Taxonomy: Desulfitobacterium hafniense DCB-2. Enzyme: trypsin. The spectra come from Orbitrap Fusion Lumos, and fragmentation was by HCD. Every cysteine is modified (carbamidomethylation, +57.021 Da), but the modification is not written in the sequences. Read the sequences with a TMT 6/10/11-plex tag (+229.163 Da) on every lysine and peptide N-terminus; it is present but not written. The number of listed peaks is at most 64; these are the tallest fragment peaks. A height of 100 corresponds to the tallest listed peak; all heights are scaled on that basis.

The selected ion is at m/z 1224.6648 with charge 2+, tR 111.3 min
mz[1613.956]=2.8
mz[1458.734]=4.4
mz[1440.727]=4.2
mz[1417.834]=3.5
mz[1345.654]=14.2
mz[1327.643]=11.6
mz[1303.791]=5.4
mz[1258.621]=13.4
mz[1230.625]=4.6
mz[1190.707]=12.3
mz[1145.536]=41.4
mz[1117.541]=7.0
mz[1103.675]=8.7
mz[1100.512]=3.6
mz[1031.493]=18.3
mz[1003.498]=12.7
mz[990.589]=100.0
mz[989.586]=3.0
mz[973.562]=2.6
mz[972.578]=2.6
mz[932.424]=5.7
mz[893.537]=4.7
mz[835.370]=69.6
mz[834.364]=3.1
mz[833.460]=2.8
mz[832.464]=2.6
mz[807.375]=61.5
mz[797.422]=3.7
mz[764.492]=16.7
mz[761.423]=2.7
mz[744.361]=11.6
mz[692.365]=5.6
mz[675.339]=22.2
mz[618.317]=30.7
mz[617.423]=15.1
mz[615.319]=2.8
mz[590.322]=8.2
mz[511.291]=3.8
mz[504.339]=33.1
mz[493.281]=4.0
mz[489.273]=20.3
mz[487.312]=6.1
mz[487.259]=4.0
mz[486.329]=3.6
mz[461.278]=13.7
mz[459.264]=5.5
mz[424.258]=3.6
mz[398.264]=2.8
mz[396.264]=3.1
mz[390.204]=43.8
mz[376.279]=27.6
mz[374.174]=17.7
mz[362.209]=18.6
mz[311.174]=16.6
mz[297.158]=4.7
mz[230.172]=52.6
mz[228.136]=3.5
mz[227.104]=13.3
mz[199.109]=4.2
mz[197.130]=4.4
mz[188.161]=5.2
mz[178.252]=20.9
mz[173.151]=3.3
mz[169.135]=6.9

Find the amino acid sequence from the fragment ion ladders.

With m/z 1224.6648 and charge 2+, the precursor has a neutral mass of 2447.315 Da.

Reading from the C-terminal end, the y series starts at water plus a proton (19.018):
y1 376.279: +357.261 = K(+229.16)
y2 504.339: +128.060 = Q
y3 617.423: +113.084 = L/I
y4 764.492: +147.069 = F
y5 893.537: +129.045 = E
y6 990.589: +97.052 = P
y7 1103.675: +113.086 = L/I
y8 1190.707: +87.032 = S
y9 1303.791: +113.084 = L/I
y10 1417.834: +114.043 = N
y12 1613.956: +196.122 = a gap that could be P + V
Last y -> MH+ (whole peptide): 834.37 = residues left unassigned

The b ions, taken from the N-terminus, build up from a proton (1.007):
b1 390.204: +389.197 = C(+57.02) with the terminal +229.16
b2 489.273: +99.069 = V
b3 618.317: +129.044 = E
b4 675.339: +57.022 = G
b5 835.370: +160.031 = C(+57.02)
b6 932.424: +97.054 = P
b7 1031.493: +99.069 = V
b8 1145.536: +114.043 = N
b9 1258.621: +113.085 = L/I
b10 1345.654: +87.033 = S
b11 1458.734: +113.080 = L/I

Matched to CVEGCPVNISIPEFIQK, 2447.296 Da calc. Caveat: nothing in these steps tells L from I.

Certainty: 99%
Fragment assignments:
| m/z | ion |
|---|---|
| 376.279 | y1 |
| 504.339 | y2 |
| 617.423 | y3 |
| 764.492 | y4 |
| 893.537 | y5 |
| 990.589 | y6 |
| 1103.675 | y7 |
| 1190.707 | y8 |
| 1303.791 | y9 |
| 1417.834 | y10 |
| 1613.956 | y12 |
| 390.204 | b1 |
| 489.273 | b2 |
| 618.317 | b3 |
| 675.339 | b4 |
| 835.370 | b5 |
| 932.424 | b6 |
| 1031.493 | b7 |
| 1145.536 | b8 |
| 1258.621 | b9 |
| 1345.654 | b10 |
| 1458.734 | b11 |
| 486.329 | y2-H2O |
| 487.312 | y2-NH3 |
| 972.578 | y6-H2O |
| 973.562 | y6-NH3 |
| 1327.643 | b10-H2O |
| 1440.727 | b11-H2O |
| 362.209 | a1 |
| 461.278 | a2 |
| 590.322 | a3 |
| 807.375 | a5 |
| 1003.498 | a7 |
| 1117.541 | a8 |
| 1230.625 | a9 |
| 169.135 | PV-CO internal |
| 197.130 | PV internal |
| 199.109 | PE-CO internal |
| 227.104 | PE internal |
| 228.136 | NI internal |
| 311.174 | PVN internal |
| 374.174 | PEF internal |
| 424.258 | PVNI internal |
| 487.259 | IPEF internal |
| 511.291 | PVNIS internal |
| 615.319 | PEFIQ internal |
| 230.172 | tag ion |